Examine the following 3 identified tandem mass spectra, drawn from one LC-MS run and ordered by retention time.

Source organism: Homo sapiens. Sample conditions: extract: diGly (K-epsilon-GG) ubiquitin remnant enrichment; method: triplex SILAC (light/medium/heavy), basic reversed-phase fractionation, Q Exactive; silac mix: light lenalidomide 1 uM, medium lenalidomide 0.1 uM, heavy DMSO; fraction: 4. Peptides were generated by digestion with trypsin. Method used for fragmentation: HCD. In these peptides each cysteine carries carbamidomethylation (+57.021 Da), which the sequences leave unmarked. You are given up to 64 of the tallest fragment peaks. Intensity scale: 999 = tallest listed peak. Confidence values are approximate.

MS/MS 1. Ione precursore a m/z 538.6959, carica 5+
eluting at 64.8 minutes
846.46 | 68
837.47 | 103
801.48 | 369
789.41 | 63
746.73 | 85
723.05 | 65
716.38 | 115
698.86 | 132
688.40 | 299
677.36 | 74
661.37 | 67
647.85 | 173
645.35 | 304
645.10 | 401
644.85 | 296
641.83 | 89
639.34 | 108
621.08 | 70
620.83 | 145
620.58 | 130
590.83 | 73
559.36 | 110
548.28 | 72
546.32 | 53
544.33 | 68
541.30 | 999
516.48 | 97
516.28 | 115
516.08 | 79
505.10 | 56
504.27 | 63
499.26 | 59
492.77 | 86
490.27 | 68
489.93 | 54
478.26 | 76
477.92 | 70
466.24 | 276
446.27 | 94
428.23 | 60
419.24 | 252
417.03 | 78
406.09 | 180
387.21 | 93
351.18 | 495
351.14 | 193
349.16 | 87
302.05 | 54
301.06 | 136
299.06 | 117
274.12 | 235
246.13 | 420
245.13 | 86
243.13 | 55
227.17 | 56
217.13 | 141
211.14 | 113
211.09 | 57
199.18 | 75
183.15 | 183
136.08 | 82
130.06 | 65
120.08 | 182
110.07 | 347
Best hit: LPLEAHISHFIHNVPFPSPQRPR
P(correct): 99%
Mass error: +1.1 ppm
From protein: DENN domain-containing protein 4B (DENND4B, O75064)
Protein positions: 348-370
Peak assignments:
110.07,imm H
120.08,imm F
183.15,a2
211.14,b2
351.18,int. HNV
419.24,y7++
477.92,y12+++
478.26,y12+++ iso1
492.77,y8++
516.08,y22^5
516.28,y22^5 iso1
516.48,y22^5 iso2
541.30,y9++
548.28,int. PLEAH
590.83,y10++
639.34,y16+++
647.85,y11++
661.37,b6
716.38,y12++
789.41,y20+++
837.47,y7
846.46,y14++

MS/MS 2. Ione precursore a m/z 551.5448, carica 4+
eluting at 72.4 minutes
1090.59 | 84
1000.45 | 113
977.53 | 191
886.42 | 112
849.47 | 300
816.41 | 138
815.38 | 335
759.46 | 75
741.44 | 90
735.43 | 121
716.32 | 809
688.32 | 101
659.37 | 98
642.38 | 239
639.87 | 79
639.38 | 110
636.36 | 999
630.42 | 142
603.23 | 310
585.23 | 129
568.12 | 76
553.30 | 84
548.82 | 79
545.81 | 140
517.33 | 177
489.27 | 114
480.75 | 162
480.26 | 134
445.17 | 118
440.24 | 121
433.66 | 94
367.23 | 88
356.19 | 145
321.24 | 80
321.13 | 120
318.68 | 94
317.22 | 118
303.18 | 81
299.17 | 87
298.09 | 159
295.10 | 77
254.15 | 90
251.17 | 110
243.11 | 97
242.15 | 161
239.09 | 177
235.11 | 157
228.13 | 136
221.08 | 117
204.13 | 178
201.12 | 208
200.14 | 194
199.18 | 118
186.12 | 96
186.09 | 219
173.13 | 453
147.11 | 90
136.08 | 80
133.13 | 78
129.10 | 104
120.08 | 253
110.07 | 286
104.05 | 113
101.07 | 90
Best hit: CHFSALVANIIQNVPVHQR
P(correct): 99%
Mass error: +0.9 ppm
From protein: Protein furry homolog-like (FRYL, O94915)
Protein positions: 1042-1060
Peak assignments:
101.07,imm Q
110.07,imm H
120.08,imm F
186.09,int. AN
200.14,int. NI-CO
228.13,int. NI
235.11,int. FS
242.15,int. IQ
243.11,int. QN
298.09,b2
299.17,int. ANI
303.18,y2
318.68,y5++
356.19,int. IQN
440.24,y3
445.17,b3
480.75,y8-NH3++
489.27,y8++
545.81,y9++
585.23,b5-H2O
603.23,b5
636.36,y5
659.37,y11++
688.32,a6
716.32,b6
735.43,y6
815.38,b7
849.47,y7
886.42,b8
977.53,y8
1000.45,b9

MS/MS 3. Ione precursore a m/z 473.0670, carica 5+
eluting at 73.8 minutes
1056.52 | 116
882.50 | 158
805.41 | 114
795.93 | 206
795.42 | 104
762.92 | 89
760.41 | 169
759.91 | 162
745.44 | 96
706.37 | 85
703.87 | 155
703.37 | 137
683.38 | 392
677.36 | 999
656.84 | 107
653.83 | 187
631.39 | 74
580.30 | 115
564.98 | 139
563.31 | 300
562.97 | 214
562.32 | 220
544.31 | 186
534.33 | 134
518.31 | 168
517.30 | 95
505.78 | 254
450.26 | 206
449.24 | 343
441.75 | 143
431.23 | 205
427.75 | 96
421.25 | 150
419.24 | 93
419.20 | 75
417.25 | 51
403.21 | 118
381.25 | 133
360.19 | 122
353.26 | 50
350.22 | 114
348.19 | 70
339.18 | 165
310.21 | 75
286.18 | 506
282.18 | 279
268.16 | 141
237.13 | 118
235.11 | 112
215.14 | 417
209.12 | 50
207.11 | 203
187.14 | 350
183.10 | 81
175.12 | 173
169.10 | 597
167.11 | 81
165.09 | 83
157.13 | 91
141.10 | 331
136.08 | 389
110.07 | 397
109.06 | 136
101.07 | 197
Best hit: TLAYLLPAIVHINHQPYLER
P(correct): 99%
Mass error: -0.8 ppm
From protein: Probable ATP-dependent RNA helicase DDX17 (DDX17, Q92841)
Protein positions: 222-241
Peak assignments:
101.07,imm Q
110.07,imm H
136.08,imm Y
141.10,int. PA-CO
169.10,int. PA
175.12,y1
187.14,a2
207.11,int. AY-CO
215.14,b2
235.11,int. AY
237.13,int. VH
268.16,b3-H2O
282.18,int. LPA
286.18,b3
339.18,y5++
350.22,int. IVH
381.25,int. PAIV
403.21,y6++
417.25,y3
431.23,b4-H2O
449.24,b4
518.31,int. PAIVH
534.33,a5
544.31,b5-H2O
562.32,b5
562.97,y14+++
563.31,y14+++ iso1
580.30,y4
631.39,int. PAIVHI
653.83,y10++
677.36,y5
703.37,y11++
703.87,y11++ iso1
759.91,y12++
760.41,y12++ iso1
795.42,y13++
805.41,y6
882.50,b16-H2O++
1056.52,y8